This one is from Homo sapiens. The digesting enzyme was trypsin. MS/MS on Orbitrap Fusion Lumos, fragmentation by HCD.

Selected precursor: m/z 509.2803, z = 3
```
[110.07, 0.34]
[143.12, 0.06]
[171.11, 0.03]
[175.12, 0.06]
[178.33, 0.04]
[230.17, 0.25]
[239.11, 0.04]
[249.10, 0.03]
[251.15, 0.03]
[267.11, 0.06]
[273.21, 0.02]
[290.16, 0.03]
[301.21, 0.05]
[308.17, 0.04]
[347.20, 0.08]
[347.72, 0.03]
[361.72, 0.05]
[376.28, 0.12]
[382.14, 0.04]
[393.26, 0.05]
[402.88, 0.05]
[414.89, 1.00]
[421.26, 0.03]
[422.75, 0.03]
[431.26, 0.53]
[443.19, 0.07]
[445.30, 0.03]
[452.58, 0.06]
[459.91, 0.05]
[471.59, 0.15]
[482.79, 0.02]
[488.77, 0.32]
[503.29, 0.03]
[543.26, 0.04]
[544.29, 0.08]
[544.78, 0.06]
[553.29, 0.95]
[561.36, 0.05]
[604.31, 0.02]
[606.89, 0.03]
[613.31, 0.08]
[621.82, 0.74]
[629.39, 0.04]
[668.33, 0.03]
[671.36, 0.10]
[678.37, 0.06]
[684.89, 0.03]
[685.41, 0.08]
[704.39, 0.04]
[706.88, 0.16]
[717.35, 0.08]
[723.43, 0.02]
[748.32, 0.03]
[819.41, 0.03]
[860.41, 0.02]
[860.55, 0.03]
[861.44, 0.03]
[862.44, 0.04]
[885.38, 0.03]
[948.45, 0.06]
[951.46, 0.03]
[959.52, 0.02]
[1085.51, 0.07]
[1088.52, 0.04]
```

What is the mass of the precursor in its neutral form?
Mass (neutral) 1524.819 Da, computed as (m/z − 1.00728) × 3.

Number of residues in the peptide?
It contains 11 residues.

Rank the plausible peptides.
LGIHEDSQNRK(+229.16) (prob. 99%)

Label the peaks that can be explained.
y8+++ (414.89), y7++ (553.29), y8++ (621.82), y5++ (431.26), imm(H) (110.07), y6++ (488.77), cleaved tag (230.17), y10++ (706.88), y10+++ (471.59), y1 (376.28), y8-NH3++ (613.31), y7-H2O++ (544.29), y9+++ (452.58), a2 (143.12), y9++ (678.37), internal-HE (267.11), y7-NH3++ (544.78), a4 (393.26), internal-GIH (308.17), internal-HE-CO (239.11), y3-NH3 (629.39), internal-HED (382.14), b2 (171.11), internal-IH (251.15), b4 (421.26), y5-NH3++ (422.75), internal-HE-H2O (249.10), y6-NH3 (959.52)